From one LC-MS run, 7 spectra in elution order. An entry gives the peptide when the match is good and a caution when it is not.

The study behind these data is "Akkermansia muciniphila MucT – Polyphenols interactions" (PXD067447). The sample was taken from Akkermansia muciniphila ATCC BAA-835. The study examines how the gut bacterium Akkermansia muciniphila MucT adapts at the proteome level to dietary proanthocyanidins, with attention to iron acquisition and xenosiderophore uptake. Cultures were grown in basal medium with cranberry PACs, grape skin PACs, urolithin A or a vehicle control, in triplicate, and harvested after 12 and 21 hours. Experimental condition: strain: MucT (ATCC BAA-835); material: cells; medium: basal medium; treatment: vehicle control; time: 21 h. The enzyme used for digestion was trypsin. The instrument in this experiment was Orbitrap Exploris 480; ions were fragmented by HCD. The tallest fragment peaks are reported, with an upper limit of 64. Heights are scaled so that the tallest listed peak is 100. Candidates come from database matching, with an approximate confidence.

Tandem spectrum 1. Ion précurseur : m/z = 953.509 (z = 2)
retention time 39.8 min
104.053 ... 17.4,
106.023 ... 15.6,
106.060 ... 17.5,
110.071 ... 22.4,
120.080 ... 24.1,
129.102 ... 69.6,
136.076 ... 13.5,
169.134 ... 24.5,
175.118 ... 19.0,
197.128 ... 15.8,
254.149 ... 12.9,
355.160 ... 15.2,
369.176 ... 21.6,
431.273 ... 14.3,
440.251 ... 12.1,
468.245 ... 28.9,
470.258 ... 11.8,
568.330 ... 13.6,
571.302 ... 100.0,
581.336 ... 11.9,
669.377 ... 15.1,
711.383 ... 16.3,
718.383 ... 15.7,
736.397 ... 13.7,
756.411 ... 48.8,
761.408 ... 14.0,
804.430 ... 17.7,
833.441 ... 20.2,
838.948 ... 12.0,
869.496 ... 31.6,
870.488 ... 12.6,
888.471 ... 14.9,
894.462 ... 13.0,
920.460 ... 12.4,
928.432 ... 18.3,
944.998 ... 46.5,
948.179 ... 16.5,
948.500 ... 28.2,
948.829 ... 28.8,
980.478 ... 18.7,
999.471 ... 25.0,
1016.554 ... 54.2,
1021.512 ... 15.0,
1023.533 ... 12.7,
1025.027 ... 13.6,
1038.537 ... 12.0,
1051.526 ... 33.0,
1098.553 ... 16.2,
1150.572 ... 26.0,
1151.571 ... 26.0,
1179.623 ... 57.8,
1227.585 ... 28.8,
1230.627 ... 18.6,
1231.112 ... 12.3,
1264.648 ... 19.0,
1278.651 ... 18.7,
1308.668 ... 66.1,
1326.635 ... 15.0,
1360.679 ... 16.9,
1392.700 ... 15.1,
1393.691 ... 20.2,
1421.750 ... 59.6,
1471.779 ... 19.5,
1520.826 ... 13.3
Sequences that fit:
1. LASLKELEGMPYLDGLR with an M+1 precursor, probability 0.55
Neutral mass: 1905.003 Da (M+1 peak)
Labelled peaks:
- 1150.572: y10+
- 1151.571: y10+ isotope
- 833.441: y7+
- 175.118: y1+
- 104.053: imm(M)
- 718.383: y6-H2O+
- 1392.700: y12+
- 1021.512: y9+
- 736.397: y6+
- 136.076: imm(Y)
- 254.149: b3-H2O+

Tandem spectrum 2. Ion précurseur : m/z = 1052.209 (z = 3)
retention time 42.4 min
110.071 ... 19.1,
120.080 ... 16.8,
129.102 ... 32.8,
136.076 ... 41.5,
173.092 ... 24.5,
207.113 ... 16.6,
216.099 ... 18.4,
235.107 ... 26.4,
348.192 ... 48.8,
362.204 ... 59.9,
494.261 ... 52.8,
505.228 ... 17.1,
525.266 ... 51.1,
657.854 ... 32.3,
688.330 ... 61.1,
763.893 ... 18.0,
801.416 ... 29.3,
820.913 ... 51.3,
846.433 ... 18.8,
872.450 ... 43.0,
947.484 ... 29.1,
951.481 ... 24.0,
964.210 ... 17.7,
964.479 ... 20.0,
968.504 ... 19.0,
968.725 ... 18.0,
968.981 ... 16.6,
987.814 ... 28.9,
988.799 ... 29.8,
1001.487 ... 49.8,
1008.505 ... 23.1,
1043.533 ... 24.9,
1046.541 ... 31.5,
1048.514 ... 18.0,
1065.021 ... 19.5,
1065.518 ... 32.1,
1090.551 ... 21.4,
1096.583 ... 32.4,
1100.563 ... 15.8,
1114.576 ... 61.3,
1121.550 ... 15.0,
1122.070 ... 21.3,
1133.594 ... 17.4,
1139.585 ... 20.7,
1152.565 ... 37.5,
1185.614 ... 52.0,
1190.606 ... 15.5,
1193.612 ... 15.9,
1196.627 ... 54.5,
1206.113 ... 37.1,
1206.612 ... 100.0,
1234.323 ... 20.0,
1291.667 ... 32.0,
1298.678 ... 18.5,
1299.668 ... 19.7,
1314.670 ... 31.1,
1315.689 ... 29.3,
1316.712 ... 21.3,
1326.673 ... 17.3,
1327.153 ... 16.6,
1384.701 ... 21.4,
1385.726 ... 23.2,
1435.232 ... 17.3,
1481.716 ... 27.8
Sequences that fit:
1. TALTDAGLPDIGEHLVGQTAFVTGASDVAGAAK with an M+1 precursor, probability 0.85
Calculated mass: 3152.5990 Da
Neutral mass: 3153.605 Da (M+1 peak)
Labelled peaks:
- 1206.612: y25++ isotope
- 1206.113: y25++
- 129.102: y1-H2O+
- 1046.541: y12+
- 947.484: y11+
- 1043.533: y22++
- 173.092: b2+
- 110.071: imm(H)
- 846.433: y10+
- 1326.673: y28++
- 120.080: imm(F)
- 1193.612: y13+

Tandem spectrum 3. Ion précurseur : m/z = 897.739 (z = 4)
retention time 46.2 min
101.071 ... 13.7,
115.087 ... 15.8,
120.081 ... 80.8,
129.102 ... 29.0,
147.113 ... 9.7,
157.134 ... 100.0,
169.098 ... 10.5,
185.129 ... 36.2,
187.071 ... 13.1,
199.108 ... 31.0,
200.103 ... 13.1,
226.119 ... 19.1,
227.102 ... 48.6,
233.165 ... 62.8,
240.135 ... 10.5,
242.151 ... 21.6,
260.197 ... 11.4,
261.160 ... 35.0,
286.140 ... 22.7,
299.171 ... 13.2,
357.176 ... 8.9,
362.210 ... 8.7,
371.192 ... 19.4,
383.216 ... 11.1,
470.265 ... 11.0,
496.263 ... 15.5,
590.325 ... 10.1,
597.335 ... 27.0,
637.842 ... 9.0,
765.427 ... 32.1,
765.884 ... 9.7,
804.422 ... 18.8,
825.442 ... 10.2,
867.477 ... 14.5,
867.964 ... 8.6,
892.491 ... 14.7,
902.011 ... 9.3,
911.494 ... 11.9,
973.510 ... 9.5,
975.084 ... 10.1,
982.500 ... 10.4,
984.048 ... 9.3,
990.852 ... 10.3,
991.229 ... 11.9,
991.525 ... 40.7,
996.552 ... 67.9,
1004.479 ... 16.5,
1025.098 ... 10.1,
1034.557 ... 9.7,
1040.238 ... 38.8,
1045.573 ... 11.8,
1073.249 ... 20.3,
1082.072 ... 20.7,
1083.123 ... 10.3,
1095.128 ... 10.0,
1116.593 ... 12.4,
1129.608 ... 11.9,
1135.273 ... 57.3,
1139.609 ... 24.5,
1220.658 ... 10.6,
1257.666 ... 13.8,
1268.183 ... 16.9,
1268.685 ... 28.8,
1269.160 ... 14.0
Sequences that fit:
1. AIGEVMPNLKGSLN[+0.9840]GASFRVPTPTGSLTDFVAVLK, probability 0.40
Neutral mass: 3586.927 Da
Labelled peaks:
- 157.134: a2+
- 120.081: imm(F)
- 996.552: y29+++
- 1135.273: y33+++
- 1040.238: y30+++
- 185.129: b2+
- 129.102: y1-H2O+
- 1268.685: y25++ isotope
- 597.335: internal PNLKGS
- 1139.609: y22++
- 286.140: internal GEV
- 242.151: b3+
- 1073.249: y31+++
- 371.192: b4+
- 1268.183: y25++
- 892.491: y17-NH3++
- 260.197: y2+
- 470.265: b5+
- 147.113: y1+
- 357.176: internal LN[+0.9840]GA

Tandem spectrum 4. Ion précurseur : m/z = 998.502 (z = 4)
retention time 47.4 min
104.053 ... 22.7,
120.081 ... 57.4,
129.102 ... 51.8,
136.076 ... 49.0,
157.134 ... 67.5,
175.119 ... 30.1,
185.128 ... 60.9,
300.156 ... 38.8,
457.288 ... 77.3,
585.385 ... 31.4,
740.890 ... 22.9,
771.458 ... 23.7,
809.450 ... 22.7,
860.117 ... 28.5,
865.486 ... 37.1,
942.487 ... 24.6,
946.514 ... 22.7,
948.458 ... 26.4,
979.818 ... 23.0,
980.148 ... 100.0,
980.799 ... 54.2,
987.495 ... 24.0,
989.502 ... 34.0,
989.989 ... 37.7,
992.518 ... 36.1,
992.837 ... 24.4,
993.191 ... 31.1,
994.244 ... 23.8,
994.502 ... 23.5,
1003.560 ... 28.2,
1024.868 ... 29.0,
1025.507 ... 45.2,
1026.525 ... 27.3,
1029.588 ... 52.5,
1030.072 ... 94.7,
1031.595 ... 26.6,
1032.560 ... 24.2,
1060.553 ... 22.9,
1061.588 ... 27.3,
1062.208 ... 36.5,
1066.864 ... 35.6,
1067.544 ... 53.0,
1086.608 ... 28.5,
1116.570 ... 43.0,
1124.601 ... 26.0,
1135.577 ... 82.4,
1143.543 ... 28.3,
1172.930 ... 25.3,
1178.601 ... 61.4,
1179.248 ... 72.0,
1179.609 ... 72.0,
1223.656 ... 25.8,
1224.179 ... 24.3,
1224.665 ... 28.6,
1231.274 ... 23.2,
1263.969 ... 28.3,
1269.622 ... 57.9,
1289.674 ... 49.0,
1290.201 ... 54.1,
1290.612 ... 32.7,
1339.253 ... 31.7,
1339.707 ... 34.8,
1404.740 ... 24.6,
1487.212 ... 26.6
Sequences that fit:
1. IADGTEGFQTYMVSQDKDLGQLISSTC[+71.0371]FLWKPGKR, probability 0.65
Neutral mass: 3989.979 Da
Labelled peaks:
- 1135.577: y29+++
- 457.288: y4+
- 157.134: a2+
- 1178.601: y30+++
- 185.128: b2+
- 1269.622: y33+++
- 120.081: imm(F)
- 1067.544: y27+++
- 136.076: imm(Y)
- 1289.674: y22++
- 1116.570: y28+++
- 300.156: b3+
- 1290.612: b24-H2O++
- 585.385: y5+
- 175.119: y1+
- 1024.868: y26+++
- 860.117: y22+++
- 1404.740: y24++
- 994.244: parent-NH3++++
- 771.458: y6+
- 994.502: parent-NH3++++ isotope
- 1231.274: y32+++
- 740.890: y12++
- 104.053: imm(M)
- 946.514: y16++

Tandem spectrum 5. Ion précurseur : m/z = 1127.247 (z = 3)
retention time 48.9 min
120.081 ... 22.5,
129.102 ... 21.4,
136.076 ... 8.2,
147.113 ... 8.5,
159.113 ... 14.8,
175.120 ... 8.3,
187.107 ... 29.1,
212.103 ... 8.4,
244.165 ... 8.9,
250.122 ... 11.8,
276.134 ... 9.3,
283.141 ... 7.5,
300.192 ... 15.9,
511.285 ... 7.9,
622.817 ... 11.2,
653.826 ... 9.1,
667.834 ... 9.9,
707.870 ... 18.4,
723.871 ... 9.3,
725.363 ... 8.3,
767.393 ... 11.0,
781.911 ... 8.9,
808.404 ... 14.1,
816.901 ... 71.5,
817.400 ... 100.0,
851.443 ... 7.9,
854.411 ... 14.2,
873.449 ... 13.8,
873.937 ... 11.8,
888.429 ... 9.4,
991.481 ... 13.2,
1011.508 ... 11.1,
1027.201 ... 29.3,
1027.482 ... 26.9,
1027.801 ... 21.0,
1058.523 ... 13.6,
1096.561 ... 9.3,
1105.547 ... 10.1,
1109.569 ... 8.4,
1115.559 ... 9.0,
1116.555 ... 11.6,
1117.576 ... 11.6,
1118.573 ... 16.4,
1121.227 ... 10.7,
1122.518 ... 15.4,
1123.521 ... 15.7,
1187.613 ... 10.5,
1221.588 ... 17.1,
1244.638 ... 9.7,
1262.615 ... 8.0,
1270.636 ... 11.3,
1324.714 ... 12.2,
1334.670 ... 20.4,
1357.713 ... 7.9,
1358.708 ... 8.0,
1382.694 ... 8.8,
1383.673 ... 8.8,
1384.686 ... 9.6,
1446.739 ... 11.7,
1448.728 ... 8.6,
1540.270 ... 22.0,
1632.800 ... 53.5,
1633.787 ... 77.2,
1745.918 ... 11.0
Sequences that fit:
1. SVLPNAEKNYAGIGFAIPSN[+0.9840]LVMHSFEQICK with an M+1 precursor, probability 0.60
2. SVLPNAEKNYAGIGFAIPSNLVMHSFEQICK with an M+2 precursor, probability 0.30
Deamidation and a 13C precursor both add about 1 Da.
Neutral mass: 3378.719 Da (M+1 peak)
Labelled peaks for the leading candidate:
- 817.400: y14++
- 1633.787: y14+
- 187.107: b2+
- 120.081: imm(F)
- 1540.270: y28++
- 129.102: y1-H2O+
- 1334.670: y11+
- 707.870: b14++
- 1221.588: y10+
- 300.192: b3+
- 1123.521: y9+ isotope
- 1122.518: y9+
- 159.113: a2+
- 854.411: y7+
- 808.404: b16-NH3++
- 873.449: b17++
- 991.481: y8+
- 873.937: y15++
- 250.122: y2+
- 1116.555: b10+
- 1270.636: y23++
- 622.817: b12++
- 1011.508: y18++
- 1745.918: b17+
- 1121.227: parent-NH3+++
- 1187.613: b11+
- 667.834: y11++
- 1244.638: b12+
- 1096.561: y20++
- 276.134: internal GFA
- 147.113: y1+
- 212.103: internal PN
- 136.076: imm(Y)
- 1358.708: b13+ isotope
- 1357.713: b13+
- 511.285: b5+
- 283.141: internal PNA

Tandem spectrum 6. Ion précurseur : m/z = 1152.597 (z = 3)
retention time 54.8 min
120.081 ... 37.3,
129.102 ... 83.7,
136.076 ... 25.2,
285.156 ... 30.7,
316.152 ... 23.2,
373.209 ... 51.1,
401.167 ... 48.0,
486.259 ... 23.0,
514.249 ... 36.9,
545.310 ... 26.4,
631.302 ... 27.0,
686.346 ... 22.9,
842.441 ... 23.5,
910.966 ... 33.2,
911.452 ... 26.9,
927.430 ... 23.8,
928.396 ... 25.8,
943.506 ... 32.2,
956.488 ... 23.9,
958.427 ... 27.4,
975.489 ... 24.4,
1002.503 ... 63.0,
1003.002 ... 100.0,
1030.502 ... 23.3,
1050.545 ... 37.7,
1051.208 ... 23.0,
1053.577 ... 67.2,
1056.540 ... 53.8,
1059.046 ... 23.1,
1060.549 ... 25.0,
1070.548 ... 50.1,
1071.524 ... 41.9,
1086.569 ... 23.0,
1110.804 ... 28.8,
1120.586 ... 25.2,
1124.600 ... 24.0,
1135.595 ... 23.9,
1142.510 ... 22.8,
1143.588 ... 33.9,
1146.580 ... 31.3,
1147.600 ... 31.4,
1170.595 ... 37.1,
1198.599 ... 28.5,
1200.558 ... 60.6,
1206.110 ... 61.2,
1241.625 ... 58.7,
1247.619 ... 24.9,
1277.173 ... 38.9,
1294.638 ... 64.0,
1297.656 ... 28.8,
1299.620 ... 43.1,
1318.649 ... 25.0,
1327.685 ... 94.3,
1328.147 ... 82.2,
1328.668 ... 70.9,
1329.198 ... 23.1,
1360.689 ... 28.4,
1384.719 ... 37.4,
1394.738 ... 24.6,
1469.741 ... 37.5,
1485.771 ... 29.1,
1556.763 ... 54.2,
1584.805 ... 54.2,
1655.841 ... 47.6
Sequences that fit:
1. SSIPTSDITAAATVIDGFIISQTDHAGVTATHTR with an M+1 precursor, probability 0.90
Calculated mass: 3453.7376 Da
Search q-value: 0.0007
Neutral mass: 3454.769 Da (M+1 peak)
Labelled peaks:
- 1327.685: y26++
- 1206.110: y23++
- 1241.625: y24++
- 1056.540: y31+++
- 373.209: internal VTAT
- 1070.548: y20++
- 401.167: internal PTSD
- 1277.173: y25++
- 1050.545: y10+
- 120.081: imm(F)
- 1170.595: y22++
- 514.249: internal PTSDI
- 1146.580: parent-NH3+++
- 1297.656: b14-H2O+
- 1198.599: b13-H2O+
- 1318.649: y26-H2O++
- 956.488: y18++
- 842.441: y8+
- 316.152: internal SDI
- 486.259: b5+
- 686.346: y6+

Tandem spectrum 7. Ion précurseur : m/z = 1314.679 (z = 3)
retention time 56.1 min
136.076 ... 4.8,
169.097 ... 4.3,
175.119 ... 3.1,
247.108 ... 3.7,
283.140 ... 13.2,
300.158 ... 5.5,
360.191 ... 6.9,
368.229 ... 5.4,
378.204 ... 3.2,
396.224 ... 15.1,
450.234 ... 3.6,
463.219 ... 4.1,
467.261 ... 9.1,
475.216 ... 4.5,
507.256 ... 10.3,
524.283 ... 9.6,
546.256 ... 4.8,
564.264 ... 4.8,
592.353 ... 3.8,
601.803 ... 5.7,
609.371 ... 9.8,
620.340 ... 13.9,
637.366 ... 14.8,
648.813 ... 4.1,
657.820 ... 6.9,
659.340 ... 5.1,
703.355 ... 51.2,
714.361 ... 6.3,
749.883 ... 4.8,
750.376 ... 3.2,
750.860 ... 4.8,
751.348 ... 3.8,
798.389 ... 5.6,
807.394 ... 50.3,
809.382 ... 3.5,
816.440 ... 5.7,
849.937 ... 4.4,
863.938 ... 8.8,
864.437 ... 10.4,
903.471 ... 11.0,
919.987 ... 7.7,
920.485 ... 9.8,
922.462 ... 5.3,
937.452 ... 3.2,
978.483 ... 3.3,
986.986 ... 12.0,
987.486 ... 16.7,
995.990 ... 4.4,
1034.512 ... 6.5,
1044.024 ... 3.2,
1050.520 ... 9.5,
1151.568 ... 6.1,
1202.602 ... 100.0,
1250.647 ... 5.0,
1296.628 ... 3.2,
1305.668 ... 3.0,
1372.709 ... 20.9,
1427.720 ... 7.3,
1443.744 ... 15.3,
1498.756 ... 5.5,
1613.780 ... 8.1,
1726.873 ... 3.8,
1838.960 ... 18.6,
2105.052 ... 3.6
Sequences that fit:
1. IGDSALDHLQTYLADIYTIPANLAGLPAMSIPC[+71.0371]GTVR, probability 0.70
Neutral mass: 3941.015 Da
Labelled peaks:
- 1202.602: y11+
- 703.355: y6+
- 807.394: b15++
- 1372.709: y13+
- 1838.960: y18+
- 987.486: b18-NH3++
- 1443.744: y14+
- 396.224: internal IPAN
- 283.140: internal PAN
- 986.986: b18-H2O++
- 903.471: y8+
- 864.437: b16++ isotope
- 920.485: y18++ isotope
- 524.283: internal PANLAG
- 1050.520: b10+
- 467.261: internal PANLA
- 863.938: b16++
- 1613.780: b15+
- 919.987: y18++
- 1427.720: b13+
- 360.191: internal TYL-H2O
- 657.820: b12++
- 1034.512: y9+
- 714.361: b13++
- 1151.568: b11+
- 601.803: y11++
- 816.440: y7+
- 798.389: b15-H2O++
- 1498.756: b14+
- 300.158: internal ALD
- 922.462: b9+
- 136.076: imm(Y)
- 749.883: b14++
- 995.990: b18++
- 169.097: internal PA
- 648.813: b12-H2O++
- 463.219: internal YLAD
- 1726.873: b16+
- 809.382: b8+
- 378.204: internal TYL
- 1044.024: b19-NH3++
- 1296.628: b12-H2O+
- 175.119: y1+
- 1305.668: b25-NH3++